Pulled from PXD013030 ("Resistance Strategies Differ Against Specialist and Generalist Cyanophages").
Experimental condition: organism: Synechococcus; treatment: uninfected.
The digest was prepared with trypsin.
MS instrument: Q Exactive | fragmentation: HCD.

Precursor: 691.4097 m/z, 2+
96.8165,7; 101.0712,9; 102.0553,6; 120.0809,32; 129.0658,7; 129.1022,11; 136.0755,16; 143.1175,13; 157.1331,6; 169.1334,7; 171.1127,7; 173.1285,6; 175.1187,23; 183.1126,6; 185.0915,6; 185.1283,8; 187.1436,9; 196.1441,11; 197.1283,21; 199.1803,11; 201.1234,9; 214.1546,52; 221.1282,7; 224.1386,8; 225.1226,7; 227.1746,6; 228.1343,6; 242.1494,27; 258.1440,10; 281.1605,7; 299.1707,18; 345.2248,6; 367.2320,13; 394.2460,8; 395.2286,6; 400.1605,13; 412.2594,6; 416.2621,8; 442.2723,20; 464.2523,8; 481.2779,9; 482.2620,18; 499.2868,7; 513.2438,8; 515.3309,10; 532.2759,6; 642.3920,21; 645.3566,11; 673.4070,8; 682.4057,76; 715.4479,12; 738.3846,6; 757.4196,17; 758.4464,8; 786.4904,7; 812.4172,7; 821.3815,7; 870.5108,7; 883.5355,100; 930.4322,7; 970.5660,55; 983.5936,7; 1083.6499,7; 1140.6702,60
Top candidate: QIGLSPASIVAGLR - 0.99
Modifications: none; Error: -2.9 ppm; Matched intensity: 67%; Order not fixed by the main ion series: Q1-I2, S8-I9, G12-L13
Peak annotations: 101.0712 = a1+ | 129.0658 = int. AG | 143.1175 = int. IG-CO | 171.1127 = int. IG | 173.1285 = int. LS-CO | 175.1187 = y1+ | 183.1126 = int. LS-H2O | 185.0915 = int. SP | 201.1234 = int. LS | 214.1546 = a2+ | 224.1386 = b2-H2O+ | 225.1226 = b2-NH3+ | 228.1343 = int. VAG | 242.1494 = b2+ | 258.1440 = int. GLS | 281.1605 = b3-H2O+ | 299.1707 = b3+ | 345.2248 = y3+ | 394.2460 = b4-H2O+ | 395.2286 = b4-NH3+ | 412.2594 = b4+ | 416.2621 = y4+ | 442.2723 = y9++ | 481.2779 = b5-H2O+ | 482.2620 = b5-NH3+ | 499.2868 = b5+ | 515.3309 = y5+ | 682.4057 = p-H2O++ | 715.4479 = y7+ | 786.4904 = y8+ | 883.5355 = y9+ | 970.5660 = y10+ | 1083.6499 = y11+ | 1140.6702 = y12+